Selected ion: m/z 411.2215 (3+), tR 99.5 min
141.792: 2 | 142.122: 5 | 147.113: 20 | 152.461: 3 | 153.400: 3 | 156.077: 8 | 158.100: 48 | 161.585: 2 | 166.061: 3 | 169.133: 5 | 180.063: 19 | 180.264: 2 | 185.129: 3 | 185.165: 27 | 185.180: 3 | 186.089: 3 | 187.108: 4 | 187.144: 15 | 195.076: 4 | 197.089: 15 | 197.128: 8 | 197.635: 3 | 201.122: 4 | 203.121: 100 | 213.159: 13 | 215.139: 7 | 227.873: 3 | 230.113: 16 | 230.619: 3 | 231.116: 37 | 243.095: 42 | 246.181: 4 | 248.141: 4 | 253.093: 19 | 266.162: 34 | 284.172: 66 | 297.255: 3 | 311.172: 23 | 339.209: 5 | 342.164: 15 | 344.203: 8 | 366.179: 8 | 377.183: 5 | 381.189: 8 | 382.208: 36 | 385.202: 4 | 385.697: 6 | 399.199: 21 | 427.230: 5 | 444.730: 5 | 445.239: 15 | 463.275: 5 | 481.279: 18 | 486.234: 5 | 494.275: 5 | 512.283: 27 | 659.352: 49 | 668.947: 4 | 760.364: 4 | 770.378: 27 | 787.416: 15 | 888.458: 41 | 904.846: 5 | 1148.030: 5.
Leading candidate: MVLTQFLDHK - 99%
Calculated monoisotopic mass: 1230.6431 Da; Error: -0.3 ppm; Protein match: ABC transporter, membrane spanning protein (appC, Q6ML29); Residues: 33-42; Precursor neutral mass: 1230.643 Da
Peak identities:
141.792: 2 (?) | 142.122: 5 (?) | 147.113: 20 (y1) | 152.461: 3 (?) | 153.400: 3 (?) | 156.077: 8 (?) | 158.100: 48 (?) | 161.585: 2 (?) | 166.061: 3 (?) | 169.133: 5 (?) | 180.063: 19 (?) | 180.264: 2 (?) | 185.129: 3 (?) | 185.165: 27 (int VL-CO) | 185.180: 3 (?) | 186.089: 3 (?) | 187.108: 4 (?) | 187.144: 15 (int LT-CO) | 195.076: 4 (?) | 197.089: 15 (?) | 197.128: 8 (int LT-H2O) | 197.635: 3 (?) | 201.122: 4 (?) | 203.121: 100 (a2) | 213.159: 13 (int VL) | 215.139: 7 (int LT) | 227.873: 3 (?) | 230.113: 16 (int TQ) | 230.619: 3 (?) | 231.116: 37 (b2) | 243.095: 42 (?) | 246.181: 4 (?) | 248.141: 4 (?) | 253.093: 19 (int DH) | 266.162: 34 (y2-H2O) | 284.172: 66 (y2) | 297.255: 3 (?) | 311.172: 23 (?) | 339.209: 5 (?) | 342.164: 15 (?) | 344.203: 8 (b3) | 366.179: 8 (int LDH) | 377.183: 5 (int TQF) | 381.189: 8 (y3-H2O) | 382.208: 36 (?) | 385.202: 4 (y6-H2O²⁺) | 385.697: 6 (y6-NH3²⁺) | 399.199: 21 (y3) | 427.230: 5 (?) | 444.730: 5 (y7²⁺) | 445.239: 15 (?) | 463.275: 5 (?) | 481.279: 18 (?) | 486.234: 5 (?) | 494.275: 5 (y4-H2O) | 512.283: 27 (y4) | 659.352: 49 (y5) | 668.947: 4 (?) | 760.364: 4 (?) | 770.378: 27 (y6-NH3) | 787.416: 15 (y6) | 888.458: 41 (y7) | 904.846: 5 (?) | 1148.030: 5 (?).

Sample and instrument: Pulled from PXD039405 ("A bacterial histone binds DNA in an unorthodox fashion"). Sample details: organism: Bdellovibrio bacteriovorus; material: cells; extract: whole cell extract; method: Q Exactive, HCD, 120 min gradient. The protein sample was treated with trypsin for digestion. Which fragmentation method? HCD.